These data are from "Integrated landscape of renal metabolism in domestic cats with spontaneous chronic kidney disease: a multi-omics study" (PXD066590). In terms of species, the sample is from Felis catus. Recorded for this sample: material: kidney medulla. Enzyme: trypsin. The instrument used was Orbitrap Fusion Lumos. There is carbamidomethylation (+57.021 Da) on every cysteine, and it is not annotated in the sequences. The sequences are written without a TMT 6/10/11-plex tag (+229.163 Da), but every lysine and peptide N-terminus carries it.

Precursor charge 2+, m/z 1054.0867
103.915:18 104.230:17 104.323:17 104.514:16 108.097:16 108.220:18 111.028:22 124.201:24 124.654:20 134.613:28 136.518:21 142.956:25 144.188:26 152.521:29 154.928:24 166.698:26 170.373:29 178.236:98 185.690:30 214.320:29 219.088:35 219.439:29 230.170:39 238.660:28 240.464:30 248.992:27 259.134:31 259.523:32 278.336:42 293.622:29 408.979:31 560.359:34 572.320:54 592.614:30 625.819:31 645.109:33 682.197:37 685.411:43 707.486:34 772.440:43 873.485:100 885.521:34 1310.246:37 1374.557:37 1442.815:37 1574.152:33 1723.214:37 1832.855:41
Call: VNELSLYSVPESPSK (highly likely, 90%)
Intensity explained: 22%
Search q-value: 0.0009
Species: Felis catus
Matched peaks: y3+ at 560.36, y6+ at 873.49, b3+ at 572.32, b4+ at 685.41, b5+ at 772.44, b6+ at 885.52, tag ion at 230.17